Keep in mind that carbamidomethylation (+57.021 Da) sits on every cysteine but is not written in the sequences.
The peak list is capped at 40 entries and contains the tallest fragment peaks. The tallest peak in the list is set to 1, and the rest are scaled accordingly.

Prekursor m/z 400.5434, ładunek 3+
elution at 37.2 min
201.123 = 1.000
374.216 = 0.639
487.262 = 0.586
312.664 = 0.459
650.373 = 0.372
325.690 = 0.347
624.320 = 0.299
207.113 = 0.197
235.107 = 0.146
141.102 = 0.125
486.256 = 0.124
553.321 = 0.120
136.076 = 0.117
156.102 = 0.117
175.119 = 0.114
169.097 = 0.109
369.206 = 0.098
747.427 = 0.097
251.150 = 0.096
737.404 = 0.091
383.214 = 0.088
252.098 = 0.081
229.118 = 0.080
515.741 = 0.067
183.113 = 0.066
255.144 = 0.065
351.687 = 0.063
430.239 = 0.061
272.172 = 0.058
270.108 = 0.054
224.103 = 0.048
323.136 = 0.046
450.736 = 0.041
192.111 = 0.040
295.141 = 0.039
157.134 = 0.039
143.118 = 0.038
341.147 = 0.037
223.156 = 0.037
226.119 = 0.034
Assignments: 175.119 (y1), 272.172 (y2), 430.239 (y4), 487.262 (y5), 624.320 (y6), 312.664 (y6++), 737.404 (y7), 369.206 (y7++), 450.736 (y8++), 486.256 (y9++), 229.118 (b2), 255.144 (y2-NH3), 207.113 (y4-NH3++), 201.123 (a2), 223.156 (int LH-CO), 235.107 (int AY), 251.150 (int LH), 136.076 (imm Y)
Call: DIAYLHGGTPR
Chance of being right: 99%
Not ruled out: -
Formula: C53H82N16O16; Theoretical neutral mass: 1198.6095 Da; Precursor mass error: -0.9 ppm; Intensity explained: 58%; Bonds covered: 8 of 10; Precursor neutral mass: 1198.608 Da; Residues whose order the peaks leave open: D1-I2, G8-T9

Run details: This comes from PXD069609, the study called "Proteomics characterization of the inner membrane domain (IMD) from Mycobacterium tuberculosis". The specimen is from Mycobacterium tuberculosis TBR27. Membrane domains of Mycobacterium tuberculosis were separated by sucrose density gradient into the inner membrane domain (IMD) and the conventional plasma membrane-cell wall fraction (PM-CW). Proteomes were compared in biological triplicates. A separate IP experiment used PyrD-HA to purify IMD vesicles, with wild-type as negative control. Experimental condition: material: inner membrane domain fraction; medium: Middlebrook 7H9 with OADC. Peptides were produced with trypsin as the protease. Spectra from Q Exactive.